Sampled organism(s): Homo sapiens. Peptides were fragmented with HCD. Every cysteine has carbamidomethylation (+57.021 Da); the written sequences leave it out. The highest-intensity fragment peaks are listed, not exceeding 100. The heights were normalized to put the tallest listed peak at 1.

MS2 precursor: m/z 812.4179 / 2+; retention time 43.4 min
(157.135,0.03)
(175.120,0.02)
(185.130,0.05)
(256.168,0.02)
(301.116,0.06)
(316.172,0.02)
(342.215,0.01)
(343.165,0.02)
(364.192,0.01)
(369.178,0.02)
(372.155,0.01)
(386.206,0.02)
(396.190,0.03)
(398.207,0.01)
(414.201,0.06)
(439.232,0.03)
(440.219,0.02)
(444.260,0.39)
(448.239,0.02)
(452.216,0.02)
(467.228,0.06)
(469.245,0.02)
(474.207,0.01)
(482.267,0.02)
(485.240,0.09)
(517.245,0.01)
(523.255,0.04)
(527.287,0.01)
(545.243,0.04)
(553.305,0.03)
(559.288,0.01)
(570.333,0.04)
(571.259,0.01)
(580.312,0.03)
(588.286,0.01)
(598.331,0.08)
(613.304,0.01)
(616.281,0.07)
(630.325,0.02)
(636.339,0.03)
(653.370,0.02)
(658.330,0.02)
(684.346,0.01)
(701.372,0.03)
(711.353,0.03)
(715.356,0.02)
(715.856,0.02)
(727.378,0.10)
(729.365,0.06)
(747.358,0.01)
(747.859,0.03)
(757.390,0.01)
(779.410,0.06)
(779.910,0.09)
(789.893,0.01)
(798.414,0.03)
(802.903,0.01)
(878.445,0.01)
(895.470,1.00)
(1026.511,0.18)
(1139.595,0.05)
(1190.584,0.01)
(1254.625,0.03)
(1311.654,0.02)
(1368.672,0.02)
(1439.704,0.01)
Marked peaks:
y1	175.120
y4	444.260
y5	559.288
y6	630.325
y7	727.378
y8	798.414
y9	895.470
y9(2+)	448.239
y10	1026.511
y11	1139.595
y12	1254.625
y13	1311.654
y14	1368.672
y15	1439.704
b2	185.130
b3	256.168
b6	485.240
b8	729.365
y6-17	613.304
y9-17	878.445
y9-18(2+)	439.232
b6-18	467.228
b7-18	580.312
b8-18	711.353
a2	157.135
a8	701.372
int. AGGD	301.116
int. GGDL	343.165
int. PAPAD	452.216
Possible peptides:
* ALAGGDLMPAPADPTAR, confident, 99%
Molecular formula: C69H114N20O23S; Precursor mass error: +7.8 ppm; Protein match: F-BAR domain only protein 1 (FCHO1, O14526); Species: Homo sapiens; Measured neutral mass: 1622.821 Da; Residues whose order the peaks leave open: A1-L2, P14-A16